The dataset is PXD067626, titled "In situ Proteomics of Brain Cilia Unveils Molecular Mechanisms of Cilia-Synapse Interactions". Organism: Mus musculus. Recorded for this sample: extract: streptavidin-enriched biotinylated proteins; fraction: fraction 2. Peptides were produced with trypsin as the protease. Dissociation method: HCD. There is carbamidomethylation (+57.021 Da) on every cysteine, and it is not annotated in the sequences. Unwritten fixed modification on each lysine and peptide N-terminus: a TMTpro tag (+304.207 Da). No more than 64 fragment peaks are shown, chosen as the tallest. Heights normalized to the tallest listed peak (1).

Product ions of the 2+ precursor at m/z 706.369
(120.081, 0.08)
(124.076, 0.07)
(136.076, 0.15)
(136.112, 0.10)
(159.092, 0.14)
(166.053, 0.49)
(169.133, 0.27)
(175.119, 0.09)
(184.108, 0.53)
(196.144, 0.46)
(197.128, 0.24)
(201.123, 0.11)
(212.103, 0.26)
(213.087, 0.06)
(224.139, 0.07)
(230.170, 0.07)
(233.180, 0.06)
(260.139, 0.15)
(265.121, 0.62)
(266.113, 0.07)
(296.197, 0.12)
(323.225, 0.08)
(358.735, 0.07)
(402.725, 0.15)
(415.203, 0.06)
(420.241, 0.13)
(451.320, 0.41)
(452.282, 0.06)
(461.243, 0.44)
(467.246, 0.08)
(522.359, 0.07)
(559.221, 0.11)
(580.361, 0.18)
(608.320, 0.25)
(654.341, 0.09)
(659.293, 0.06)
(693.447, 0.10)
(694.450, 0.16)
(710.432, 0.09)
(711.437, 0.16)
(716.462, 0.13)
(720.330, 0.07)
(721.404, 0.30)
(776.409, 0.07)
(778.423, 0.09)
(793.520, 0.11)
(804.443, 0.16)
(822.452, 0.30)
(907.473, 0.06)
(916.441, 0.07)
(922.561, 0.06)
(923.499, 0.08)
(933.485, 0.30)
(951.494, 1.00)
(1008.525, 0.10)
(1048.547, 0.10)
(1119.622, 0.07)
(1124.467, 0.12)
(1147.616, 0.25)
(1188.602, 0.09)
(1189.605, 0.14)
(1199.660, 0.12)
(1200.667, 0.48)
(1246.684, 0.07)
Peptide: DSTLTEPVVM(ox), 0.99
Calculated monoisotopic mass: 1410.7237 Da
Intensity explained: 42%
Backbone bonds with an ion: 8 of 9
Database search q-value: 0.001
Protein: Serine/threonine-protein phosphatase 2A 56 kDa regulatory subunit gamma isoform (Ppp2r5c, Q60996)
Protein's organism: Mus musculus
Termini: one end was not made by the enzyme
Order taken from the database: S2-T3
Fragment assignments: 166.053 [y1] | 201.123 [y2-64] | 265.121 [y2] | 296.197 [internal PVV] | 420.241 [b1] | 461.243 [y4] | 608.320 [b3] | 721.404 [b4] | 804.443 [b5-18] | 822.452 [b5] | 923.499 [a6] | 933.485 [b6-18] | 951.494 [b6] | 1048.547 [b7] | 1119.622 [a8] | 1147.616 [b8] | 1246.684 [b9]